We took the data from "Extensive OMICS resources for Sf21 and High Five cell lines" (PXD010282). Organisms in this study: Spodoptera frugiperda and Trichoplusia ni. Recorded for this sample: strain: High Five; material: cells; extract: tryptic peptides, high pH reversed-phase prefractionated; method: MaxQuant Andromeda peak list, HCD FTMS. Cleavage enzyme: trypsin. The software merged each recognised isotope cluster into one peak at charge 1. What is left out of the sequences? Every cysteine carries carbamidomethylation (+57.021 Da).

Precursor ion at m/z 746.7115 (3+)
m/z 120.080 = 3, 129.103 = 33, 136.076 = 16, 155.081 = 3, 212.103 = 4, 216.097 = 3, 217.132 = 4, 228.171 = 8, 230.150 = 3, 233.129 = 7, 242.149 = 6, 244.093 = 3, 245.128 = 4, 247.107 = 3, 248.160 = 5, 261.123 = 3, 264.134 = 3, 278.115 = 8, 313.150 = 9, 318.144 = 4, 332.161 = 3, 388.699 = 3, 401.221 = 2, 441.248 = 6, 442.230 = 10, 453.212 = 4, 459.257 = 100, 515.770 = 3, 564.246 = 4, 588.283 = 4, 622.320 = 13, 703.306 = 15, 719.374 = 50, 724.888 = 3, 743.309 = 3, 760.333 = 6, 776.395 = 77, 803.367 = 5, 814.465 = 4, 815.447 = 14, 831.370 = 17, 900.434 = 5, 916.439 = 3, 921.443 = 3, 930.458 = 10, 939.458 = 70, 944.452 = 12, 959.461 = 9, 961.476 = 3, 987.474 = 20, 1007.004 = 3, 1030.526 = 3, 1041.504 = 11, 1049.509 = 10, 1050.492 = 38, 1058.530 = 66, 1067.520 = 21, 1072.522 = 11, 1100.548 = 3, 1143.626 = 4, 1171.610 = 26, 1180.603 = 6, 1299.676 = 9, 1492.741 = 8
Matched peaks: y2 (248.160); y4 (459.257); y5 (622.320); y6 (719.374); y7 (776.395); y7^2 (388.699); y8 (939.458); y9 (1067.520); y10 (1180.603); b2 (228.171); b7 (815.447); b10 (1058.530); b11 (1171.610); b12 (1299.676); y1-H2O (129.103); y2-H2O (230.150); y4-H2O (441.248); y4-NH3 (442.230); y8-H2O (921.443); y9-H2O (1049.509); y9-NH3 (1050.492); b10-NH3 (1041.504); a10 (1030.526); int GP (155.081); int PN (212.103); int SQ (216.097); int PF-CO (217.132); int PY-CO (233.129); int IQ (242.149); int QD (244.093); int PF (245.128); int PY (261.123); int PNT (313.150); int YGP (318.144); int PFS (332.161); int PFSQQ (588.283); int PFSQQD (703.306); F immonium (120.080); Y immonium (136.076)
Top candidate: VKPFSQQDGAIQYGPYPNTK
Estimated probability: 99%
PTMs: none
Molecular formula: C102H152N26O31
Calculated mass: 2237.1117 Da
Error: +0.4 ppm
From protein: Dolichyl-diphosphooligosaccharide--protein glycosyltransferase subunit 1 (LOC113496782, A0A7E5VU81)
Residues: 190-209
Species: Trichoplusia ni
Neutral mass: 2237.113 Da